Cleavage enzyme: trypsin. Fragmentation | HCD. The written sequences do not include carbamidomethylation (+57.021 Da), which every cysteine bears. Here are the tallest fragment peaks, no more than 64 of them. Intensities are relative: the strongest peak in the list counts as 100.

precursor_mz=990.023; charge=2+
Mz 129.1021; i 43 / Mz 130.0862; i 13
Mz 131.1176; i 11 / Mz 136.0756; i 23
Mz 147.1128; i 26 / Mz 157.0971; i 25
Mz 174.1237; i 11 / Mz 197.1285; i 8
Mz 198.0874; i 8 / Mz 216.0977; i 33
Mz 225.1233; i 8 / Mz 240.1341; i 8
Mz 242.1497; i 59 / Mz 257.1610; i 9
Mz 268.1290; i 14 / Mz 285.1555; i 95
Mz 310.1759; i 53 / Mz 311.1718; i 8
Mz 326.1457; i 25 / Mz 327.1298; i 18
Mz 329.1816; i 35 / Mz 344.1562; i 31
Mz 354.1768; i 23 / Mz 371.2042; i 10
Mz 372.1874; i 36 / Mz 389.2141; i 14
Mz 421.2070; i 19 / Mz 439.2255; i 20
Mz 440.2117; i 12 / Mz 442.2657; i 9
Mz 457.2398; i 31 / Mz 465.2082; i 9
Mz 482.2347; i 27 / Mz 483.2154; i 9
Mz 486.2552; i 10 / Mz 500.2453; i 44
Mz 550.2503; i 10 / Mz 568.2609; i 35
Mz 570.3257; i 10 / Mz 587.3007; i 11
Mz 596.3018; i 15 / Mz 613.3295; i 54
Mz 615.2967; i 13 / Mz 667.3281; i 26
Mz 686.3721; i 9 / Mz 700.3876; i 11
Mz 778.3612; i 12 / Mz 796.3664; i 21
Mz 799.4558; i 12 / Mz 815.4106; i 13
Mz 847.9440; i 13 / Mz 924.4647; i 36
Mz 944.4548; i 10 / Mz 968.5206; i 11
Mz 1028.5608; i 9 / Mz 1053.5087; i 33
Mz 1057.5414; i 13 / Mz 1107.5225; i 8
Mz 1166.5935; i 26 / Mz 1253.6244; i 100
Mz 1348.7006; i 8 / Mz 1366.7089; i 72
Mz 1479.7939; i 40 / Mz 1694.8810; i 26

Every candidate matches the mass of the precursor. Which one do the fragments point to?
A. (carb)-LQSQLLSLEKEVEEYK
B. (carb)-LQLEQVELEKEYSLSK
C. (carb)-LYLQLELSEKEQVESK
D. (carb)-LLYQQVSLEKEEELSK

(A)

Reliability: 95%
Interpreted peaks: {"a1": 129.1021, "y1-NH3": 130.0862, "Imm-Y": 136.0756, "y1": 147.1128, "b1": 157.0971, "internal-QS-H2O": 198.0874, "internal-QS": 216.0977, "internal-QL": 242.1497, "a2": 257.1610, "b2-NH3": 268.1290, "b2": 285.1555, "y2": 310.1759, "internal-SQL-H2O": 311.1718, "internal-QSQ-H2O": 326.1457, "internal-SQL": 329.1816, "internal-QSQ": 344.1562, "b3-H2O": 354.1768, "b3": 372.1874, "y3-H2O": 421.2070, "internal-SQLL": 442.2657, "internal-QSQL": 457.2398, "b4-H2O": 482.2347, "b4-NH3": 483.2154, "internal-EKEV": 486.2552, "b4": 500.2453, "y4-H2O": 550.2503, "y4": 568.2609, "b5-NH3": 596.3018, "b5": 613.3295, "y5": 667.3281, "y6-H2O": 778.3612, "y6": 796.3664, "y14²⁺": 847.9440, "y7": 924.4647, "y8": 1053.5087, "y9": 1166.5935, "y10": 1253.6244, "y11-H2O": 1348.7006, "y11": 1366.7089, "y12": 1479.7939, "y14": 1694.8810}